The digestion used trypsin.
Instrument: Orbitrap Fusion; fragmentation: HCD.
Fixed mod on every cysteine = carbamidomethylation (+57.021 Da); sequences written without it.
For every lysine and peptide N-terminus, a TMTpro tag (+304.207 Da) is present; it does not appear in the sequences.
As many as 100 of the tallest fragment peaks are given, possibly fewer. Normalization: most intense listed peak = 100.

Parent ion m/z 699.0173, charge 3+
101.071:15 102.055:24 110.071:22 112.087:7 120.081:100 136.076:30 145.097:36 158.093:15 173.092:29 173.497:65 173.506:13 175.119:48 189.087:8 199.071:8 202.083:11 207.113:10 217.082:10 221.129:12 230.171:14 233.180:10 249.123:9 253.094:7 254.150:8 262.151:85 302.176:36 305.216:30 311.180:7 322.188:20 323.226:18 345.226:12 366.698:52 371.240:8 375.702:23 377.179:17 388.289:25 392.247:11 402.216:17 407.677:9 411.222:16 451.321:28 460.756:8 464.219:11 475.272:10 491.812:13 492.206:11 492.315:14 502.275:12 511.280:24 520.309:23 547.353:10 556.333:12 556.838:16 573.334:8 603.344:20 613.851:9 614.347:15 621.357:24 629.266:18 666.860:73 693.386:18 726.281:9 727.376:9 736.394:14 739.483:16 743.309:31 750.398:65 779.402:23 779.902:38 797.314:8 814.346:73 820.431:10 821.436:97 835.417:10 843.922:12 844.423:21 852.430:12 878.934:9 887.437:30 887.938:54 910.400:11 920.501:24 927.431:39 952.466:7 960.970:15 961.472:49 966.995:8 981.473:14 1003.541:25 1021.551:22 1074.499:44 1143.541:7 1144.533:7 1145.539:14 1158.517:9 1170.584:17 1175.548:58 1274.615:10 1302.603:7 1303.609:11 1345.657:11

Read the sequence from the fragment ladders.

The precursor sits at m/z 699.0173 with charge 3+, so the neutral mass is 2094.030 Da.

y series, read from the C-terminus, beginning at water plus a proton (19.018):
y1 175.119: +156.101 = R
y2 262.151: +87.032 = S
y3 377.179: +115.028 = D
y4 492.206: +115.027 = D
y5 629.266: +137.060 = H
y6 743.309: +114.043 = N
y7 814.346: +71.037 = A
y8 927.431: +113.085 = L/I
y9 1074.499: +147.068 = F
y10 1175.548: +101.049 = T
y11 1274.615: +99.067 = V
y12 1345.657: +71.042 = A
From: last y ion; to: whole peptide (MH+); difference: 749.38 = a gap, not read here

b series read N-terminus first; origin at a proton (1.007):
b1 392.247: +391.240 = S with the terminal +304.21
b2 520.309: +128.062 = Q
b3 621.357: +101.048 = T
b4 750.398: +129.041 = E
b5 821.436: +71.038 = A
b6 920.501: +99.065 = V
b7 1021.551: +101.050 = T

The peptide comes out as SQTEAVTFLANHDDSR, calculated mass 2094.030 Da. The ladders do not distinguish L from I.

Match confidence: 99%
Identified fragments: y1 at 175.119, y2 at 262.151, y3 at 377.179, y4 at 492.206, y5 at 629.266, y6 at 743.309, y7 at 814.346, y7^2 at 407.677, y8 at 927.431, y8^2 at 464.219, y9 at 1074.499, y10 at 1175.548, y11 at 1274.615, y12 at 1345.657, b1 at 392.247, b2 at 520.309, b3 at 621.357, b4 at 750.398, b5 at 821.436, b6 at 920.501, b7 at 1021.551, b15^2 at 960.970, y1-NH3 at 158.093, y6-NH3 at 726.281, y7-NH3 at 797.314, y8-NH3 at 910.400, y10-NH3 at 1158.517, b3-H2O at 603.344, b7-H2O at 1003.541, a2 at 492.315, internal TF-CO at 221.129, internal TF at 249.123, internal HD at 253.094, imm. Q at 101.071, imm. E at 102.055, imm. H at 110.071, imm. R-NH3 at 112.087, imm. F at 120.081, whole tag at 305.216